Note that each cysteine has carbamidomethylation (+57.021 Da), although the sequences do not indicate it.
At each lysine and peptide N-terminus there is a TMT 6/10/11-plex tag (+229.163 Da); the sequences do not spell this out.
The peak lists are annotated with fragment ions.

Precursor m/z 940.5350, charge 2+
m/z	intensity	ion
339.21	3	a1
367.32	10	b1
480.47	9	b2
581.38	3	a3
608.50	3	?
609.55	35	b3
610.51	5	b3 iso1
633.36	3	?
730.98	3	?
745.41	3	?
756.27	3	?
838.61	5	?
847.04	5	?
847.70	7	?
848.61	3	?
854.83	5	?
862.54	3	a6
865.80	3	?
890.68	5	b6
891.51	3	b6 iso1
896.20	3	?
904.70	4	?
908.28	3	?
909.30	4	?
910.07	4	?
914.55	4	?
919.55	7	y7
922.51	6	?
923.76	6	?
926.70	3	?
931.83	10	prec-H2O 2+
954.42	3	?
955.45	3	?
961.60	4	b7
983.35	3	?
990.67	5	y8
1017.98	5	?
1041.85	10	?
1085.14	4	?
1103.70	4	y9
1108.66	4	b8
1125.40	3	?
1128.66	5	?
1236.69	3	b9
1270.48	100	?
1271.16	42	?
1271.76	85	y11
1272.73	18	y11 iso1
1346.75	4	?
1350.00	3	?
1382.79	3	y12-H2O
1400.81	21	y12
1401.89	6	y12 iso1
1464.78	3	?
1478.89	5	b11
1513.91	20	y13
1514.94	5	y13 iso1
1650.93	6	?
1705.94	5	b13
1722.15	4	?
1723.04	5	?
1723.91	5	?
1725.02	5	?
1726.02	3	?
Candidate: HLEPALAFQLELNR, 99%
Mods: only the fixed ones; Chemical formula: C83[13C]4H139N22[15N]O23; From protein: Acetyl-CoA carboxylase 1 (Acaca, Q5SWU9); Protein's organism: Mus musculus; Order taken from the database: P4-A5, L10-E11, L12-N13

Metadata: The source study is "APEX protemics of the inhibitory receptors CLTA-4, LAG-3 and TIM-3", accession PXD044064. Biological source: Mus musculus. Conditions of this sample: strain: CL4 TCR transgenic BALB/c; material: CD8+ cytotoxic T cells; medium: IL-2 medium; extract: streptavidin pull-down of APEX2 biotinylated proteins. Digestion of the proteins employed trypsin. Spectra from Orbitrap Fusion, fragmentation method CID. Fragment tolerance: 0.5 m/z.